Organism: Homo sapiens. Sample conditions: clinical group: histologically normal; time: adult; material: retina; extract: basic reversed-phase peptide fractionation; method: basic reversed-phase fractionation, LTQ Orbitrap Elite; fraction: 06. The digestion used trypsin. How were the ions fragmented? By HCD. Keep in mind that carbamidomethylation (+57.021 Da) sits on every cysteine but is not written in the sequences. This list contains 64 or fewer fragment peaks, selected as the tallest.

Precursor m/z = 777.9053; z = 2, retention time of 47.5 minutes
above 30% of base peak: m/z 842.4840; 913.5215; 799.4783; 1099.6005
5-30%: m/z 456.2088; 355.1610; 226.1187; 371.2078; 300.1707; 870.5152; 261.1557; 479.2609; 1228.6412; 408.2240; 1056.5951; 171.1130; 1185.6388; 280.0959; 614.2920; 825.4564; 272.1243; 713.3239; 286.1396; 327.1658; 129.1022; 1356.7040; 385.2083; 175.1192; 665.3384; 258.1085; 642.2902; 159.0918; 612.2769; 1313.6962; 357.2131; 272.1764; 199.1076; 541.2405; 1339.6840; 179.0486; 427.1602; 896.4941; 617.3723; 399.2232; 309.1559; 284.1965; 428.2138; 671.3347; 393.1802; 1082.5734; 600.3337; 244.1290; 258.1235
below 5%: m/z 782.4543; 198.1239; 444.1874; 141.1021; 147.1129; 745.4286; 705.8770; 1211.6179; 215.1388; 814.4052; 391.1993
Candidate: TPQEWAPQTAR[Deamidated]IR (confidence 80%); or TPQEWAPQ[Deamidated]TARIR (confidence 20%)
Same sequence; the site is what is uncertain.
Source protein: Torsin-1A-interacting protein 1 (TOR1AIP1, Q5JTV8)
Location: 286-298
Observed mass: 1553.796 Da
Marked peaks for the first candidate:
159.09,immonium W
171.11,a2+
175.12,y1+
198.12,int(PQ-CO)
199.11,b2+
226.12,int(PQ)
258.11,int(QE)
258.12,int(WA)
309.16,b3-H2O+
327.17,b3+
355.16,int(PQE)
428.21,a4+
444.19,int(QEW)
456.21,b4+
541.24,int(PQEW)
612.28,int(PQEWA)
614.29,a5+
617.37,y5+
642.29,b5+
713.32,b6+
745.43,y6+
825.46,y7-NH3+
842.48,y7+
896.49,y8-NH3+
913.52,y8+
1082.57,y9-NH3+
1099.60,y9+
1211.62,y10-NH3+
1228.64,y10+
1339.68,y11-NH3+
1356.70,y11+